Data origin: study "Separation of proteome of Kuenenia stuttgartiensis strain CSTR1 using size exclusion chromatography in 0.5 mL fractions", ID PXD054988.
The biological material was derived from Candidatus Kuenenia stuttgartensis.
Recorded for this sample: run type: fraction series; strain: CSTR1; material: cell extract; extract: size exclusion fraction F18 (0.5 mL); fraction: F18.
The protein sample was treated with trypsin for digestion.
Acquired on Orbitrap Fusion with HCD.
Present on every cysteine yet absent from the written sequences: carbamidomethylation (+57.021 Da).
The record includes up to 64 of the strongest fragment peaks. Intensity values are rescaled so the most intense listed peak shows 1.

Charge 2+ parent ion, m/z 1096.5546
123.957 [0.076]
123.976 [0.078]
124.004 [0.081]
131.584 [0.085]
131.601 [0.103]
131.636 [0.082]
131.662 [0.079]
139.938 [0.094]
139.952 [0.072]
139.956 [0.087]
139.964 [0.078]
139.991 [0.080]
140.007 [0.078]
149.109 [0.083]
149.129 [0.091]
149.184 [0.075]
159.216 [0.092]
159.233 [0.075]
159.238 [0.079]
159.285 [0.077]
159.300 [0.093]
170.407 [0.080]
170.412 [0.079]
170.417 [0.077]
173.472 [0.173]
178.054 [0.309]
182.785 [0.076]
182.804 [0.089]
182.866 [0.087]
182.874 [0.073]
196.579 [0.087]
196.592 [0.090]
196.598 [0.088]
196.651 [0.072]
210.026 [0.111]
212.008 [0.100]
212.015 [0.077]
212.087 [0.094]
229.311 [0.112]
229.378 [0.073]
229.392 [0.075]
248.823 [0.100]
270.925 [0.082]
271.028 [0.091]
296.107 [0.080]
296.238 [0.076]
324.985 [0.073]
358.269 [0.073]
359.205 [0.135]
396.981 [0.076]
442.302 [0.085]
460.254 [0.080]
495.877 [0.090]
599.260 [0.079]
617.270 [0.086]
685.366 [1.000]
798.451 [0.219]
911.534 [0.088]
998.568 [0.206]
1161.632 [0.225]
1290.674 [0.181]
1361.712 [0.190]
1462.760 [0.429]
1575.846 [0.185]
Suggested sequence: NTGTGWITAEYSLLPGATPSR
Estimated confidence: 0.99
Also possible: -
PTMs: none | Chemical formula: C97H150N26O32 | From protein: Ribonuclease PH (rph, A0A6G7GW30) | Location: 53-73 | Organism: Kuenenia stuttgartiensis
Matched peaks:
- 359.205: y3
- 460.254: y4
- 685.366: y7
- 798.451: y8
- 911.534: y9
- 998.568: y10
- 1161.632: y11
- 1290.674: y12
- 1361.712: y13
- 1462.760: y14
- 1575.846: y15
- 617.270: b6
- 599.260: b6-H2O